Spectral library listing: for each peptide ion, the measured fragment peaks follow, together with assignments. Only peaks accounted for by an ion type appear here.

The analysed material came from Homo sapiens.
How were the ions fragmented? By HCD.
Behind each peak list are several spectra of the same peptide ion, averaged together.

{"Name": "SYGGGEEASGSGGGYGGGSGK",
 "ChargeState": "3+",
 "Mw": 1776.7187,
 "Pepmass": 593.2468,
 "mz_array": [223.108,462.230,136.076,796.360,739.336,682.315,187.071,405.210,625.294,251.102,940.414,145.060,204.134,1027.441,129.102,883.390,147.112,348.188,680.256],
 "intensity_array": [100.0,56.5,52.3,27.2,19.7,16.0,14.4,13.0,13.0,12.6,10.6,9.8,8.1,8.0,6.9,6.6,6.0,5.6,4.3],
 "ion": ["a2","y6","imm. Y","y10","y9","y8","int GE","y5","y7","b2","y12","int SG","y2","y13","y1-H2O","y11","y1","y4","b7"]}
Reliability: very high

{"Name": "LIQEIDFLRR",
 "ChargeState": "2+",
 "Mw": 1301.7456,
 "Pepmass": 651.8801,
 "mz_array": [591.373,175.119,199.181,538.797,1059.562,484.277,1128.644,595.339,931.503,689.374,355.234,410.246,530.285,227.176,258.109,643.373,802.459,712.388,706.401,1076.585,486.220,101.071,819.484,574.347,529.791,642.877,948.529,371.193,242.150,120.081,112.087],
 "intensity_array": [100.0,83.2,83.2,56.5,39.7,34.0,31.6,31.4,30.8,30.7,30.3,28.1,27.2,26.3,25.3,24.6,22.5,20.6,18.8,18.0,17.9,17.6,15.6,15.4,14.3,13.9,12.5,12.3,9.4,9.0,7.6],
 "ion": ["y4","y1","a2","y8^2","y8-NH3","b4","b9","y9^2","y7-NH3","y5-NH3","b3","y6^2","y8-NH3^2","b2","int QE","precursor-NH3^2","y6-NH3","b6","y5","y8","int QEID","imm. Q","y6","y4-NH3","y8-H2O^2","precursor-H2O^2","y7","int IQE","int IQ","imm. F","imm. R-NH3"]}
Reliability: very high